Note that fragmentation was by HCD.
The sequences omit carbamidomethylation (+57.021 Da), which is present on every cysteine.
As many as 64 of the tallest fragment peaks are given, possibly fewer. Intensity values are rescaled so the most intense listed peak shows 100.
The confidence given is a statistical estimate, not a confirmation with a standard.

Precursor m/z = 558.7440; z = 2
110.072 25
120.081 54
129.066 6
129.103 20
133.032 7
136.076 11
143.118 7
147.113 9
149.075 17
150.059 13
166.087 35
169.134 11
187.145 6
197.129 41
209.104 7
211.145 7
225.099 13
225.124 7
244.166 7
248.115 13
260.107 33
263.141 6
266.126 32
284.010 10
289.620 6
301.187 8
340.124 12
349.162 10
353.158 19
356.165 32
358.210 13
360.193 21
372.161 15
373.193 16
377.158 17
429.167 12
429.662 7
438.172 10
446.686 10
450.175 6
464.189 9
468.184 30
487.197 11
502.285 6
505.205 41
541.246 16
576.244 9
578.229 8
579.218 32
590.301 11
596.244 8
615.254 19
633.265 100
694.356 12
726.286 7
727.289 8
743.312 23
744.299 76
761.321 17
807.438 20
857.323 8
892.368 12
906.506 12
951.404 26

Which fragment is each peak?
y1+ +F 166.087
y4+ +HSD 505.205
y5+ +A 576.244
y6+ +G 633.265
y7+ +Q 761.321
y8+ +M 892.368
y8++ 446.686
b2+ +(-17.03)-QI 225.124
b3+ +M 356.165
b5+ +QG 541.246
b9+ 951.404
y4-H2O+ 487.197
y6-H2O+ 615.254
y7-H2O+ 743.312
y7-NH3+ 744.299
y7-H2O++ 372.161
y8-NH3++ 438.172
a2+ 197.129
int(GA) 129.066
int(AH) 209.104
int(HS) 225.099
int(MQ) 260.107
int(GAH) 266.126
int(HSD) 340.124
int(GAHS) 353.158
int(IMQ) 373.193
imm. H 110.072
imm. F 120.081

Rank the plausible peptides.
- (-17.03)-QIMQGAHSDF, 99%

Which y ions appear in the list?
y1, y4, y5, y6, y7 and y8.

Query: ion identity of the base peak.
The ion y6+ accounts for m/z 633.265: the last 6 residues (GAHSDF), charge 1+.

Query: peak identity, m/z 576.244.
The peak at m/z 576.244 belongs to y5+, i.e. the last 5 residues (AHSDF), charge 1+.

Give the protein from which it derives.
cGMP-dependent protein kinase 1 (PRKG1, Q13976), residues 411 to 420.